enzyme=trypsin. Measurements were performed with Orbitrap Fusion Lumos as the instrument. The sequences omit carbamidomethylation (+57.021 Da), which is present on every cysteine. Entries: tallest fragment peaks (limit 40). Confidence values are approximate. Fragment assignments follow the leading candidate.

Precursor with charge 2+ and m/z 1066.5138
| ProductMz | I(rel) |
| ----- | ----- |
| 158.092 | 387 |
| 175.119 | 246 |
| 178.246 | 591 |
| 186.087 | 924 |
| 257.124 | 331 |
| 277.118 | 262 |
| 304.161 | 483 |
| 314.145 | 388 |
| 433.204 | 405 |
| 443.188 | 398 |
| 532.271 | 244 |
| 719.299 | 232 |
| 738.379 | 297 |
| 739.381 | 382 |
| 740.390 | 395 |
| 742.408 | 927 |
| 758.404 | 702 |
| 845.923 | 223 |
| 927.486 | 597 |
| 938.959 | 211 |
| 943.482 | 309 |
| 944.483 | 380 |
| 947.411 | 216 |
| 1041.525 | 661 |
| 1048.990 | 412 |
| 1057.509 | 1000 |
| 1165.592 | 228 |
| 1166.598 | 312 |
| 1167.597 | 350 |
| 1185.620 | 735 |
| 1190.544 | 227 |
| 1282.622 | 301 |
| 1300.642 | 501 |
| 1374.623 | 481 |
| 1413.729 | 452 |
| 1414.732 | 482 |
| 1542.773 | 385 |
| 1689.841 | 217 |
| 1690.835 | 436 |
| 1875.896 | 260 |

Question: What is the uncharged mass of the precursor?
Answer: 2131.013 Da, obtained as 2 × (m/z − 1.00728).

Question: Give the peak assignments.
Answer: 175.119: y1 +R, 304.161: y2 +E, 433.204: y3 +E, 532.271: y4 +V, 742.408: y6 +PI, 927.486: y8 +GQ, 1041.525: y9 +N, 1689.841: y14, 1875.896: y16 +GE, 186.087: b2 +NA, 257.124: b3 +A, 314.145: b4 +G, 443.188: b5 +E, 158.092: a2, 1057.509: p-H2O 2+, 1690.835: y14 13C

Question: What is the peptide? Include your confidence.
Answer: NAAGEYELDKNGQPIVEER (0.99)